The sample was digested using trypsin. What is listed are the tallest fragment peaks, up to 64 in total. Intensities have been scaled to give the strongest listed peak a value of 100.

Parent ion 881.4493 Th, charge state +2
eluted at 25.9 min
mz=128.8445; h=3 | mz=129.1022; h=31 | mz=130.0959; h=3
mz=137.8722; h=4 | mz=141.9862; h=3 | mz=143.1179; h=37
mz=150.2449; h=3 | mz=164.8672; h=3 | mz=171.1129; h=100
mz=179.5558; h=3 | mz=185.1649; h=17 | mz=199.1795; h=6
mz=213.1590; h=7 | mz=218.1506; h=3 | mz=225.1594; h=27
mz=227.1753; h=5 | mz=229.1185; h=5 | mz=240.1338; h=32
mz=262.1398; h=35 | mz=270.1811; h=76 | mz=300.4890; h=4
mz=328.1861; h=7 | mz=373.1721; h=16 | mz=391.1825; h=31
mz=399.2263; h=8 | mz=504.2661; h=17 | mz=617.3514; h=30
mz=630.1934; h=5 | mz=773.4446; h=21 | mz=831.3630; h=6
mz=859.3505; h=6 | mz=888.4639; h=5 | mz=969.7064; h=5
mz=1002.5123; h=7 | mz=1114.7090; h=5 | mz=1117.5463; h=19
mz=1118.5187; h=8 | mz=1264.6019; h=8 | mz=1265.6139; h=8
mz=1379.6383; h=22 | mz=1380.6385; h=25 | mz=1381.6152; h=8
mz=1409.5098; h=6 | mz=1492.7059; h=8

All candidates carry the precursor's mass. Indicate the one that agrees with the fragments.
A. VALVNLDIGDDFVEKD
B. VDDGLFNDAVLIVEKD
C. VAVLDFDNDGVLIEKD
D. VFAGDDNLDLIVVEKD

C, which is VAVLDFDNDGVLIEKD. Matched b and y ions per candidate: 5 for A, 2 for B, 13 for C and 2 for D.

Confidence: very high
Ion assignments: 171.11 b2; 270.18 b3; 143.12 a2; 262.14 y2; 391.18 y3; 617.35 y5; 1380.64 y12 isotope; 1379.64 y12; 773.44 y7; 1117.55 y10; 504.27 y4; 185.16 internal-VL-CO; 373.17 y3-H2O; 1492.71 y13; 1265.61 y11 isotope; 399.23 internal-AVLD; 1264.60 y11; 328.19 internal-VLD; 1002.51 y9; 213.16 internal-VL; 199.18 internal-LI-CO; 888.46 y8; 229.12 internal-LD; 227.18 internal-LI